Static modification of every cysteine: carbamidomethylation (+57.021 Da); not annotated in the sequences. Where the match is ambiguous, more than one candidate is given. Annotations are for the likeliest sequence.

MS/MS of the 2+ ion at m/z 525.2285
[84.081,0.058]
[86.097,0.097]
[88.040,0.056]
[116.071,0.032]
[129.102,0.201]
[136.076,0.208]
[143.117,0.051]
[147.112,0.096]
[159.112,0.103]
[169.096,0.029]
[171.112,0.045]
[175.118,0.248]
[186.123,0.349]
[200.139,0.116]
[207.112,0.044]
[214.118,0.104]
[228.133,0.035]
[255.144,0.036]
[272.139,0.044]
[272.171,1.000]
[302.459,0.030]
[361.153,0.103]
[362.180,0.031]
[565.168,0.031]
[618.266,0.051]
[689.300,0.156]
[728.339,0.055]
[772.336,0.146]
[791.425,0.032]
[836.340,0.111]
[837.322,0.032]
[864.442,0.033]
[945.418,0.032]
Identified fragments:
175.12 → y1 +R
272.17 → y2 +P
618.27 → y5 +ACD
689.30 → y6 +A
836.34 → y7 +M(+15.99)
214.12 → b2 +NV
361.15 → b3 +M(+15.99)
255.14 → y2-NH3
772.34 → y7-CH4SO
186.12 → a2
88.04 → Imm-D
Proposed peptide: NVM(+15.99)AACDPR, probability 99%
Modified residues: oxidation on M3; Explained intensity: 62%; Backbone bonds with an ion: 5 of 8; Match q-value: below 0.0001

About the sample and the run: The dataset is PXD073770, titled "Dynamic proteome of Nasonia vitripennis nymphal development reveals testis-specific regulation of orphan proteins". Material from Nasonia vitripennis was analysed. The proteins underwent trypsin digestion. Spectra from Q Exactive HF.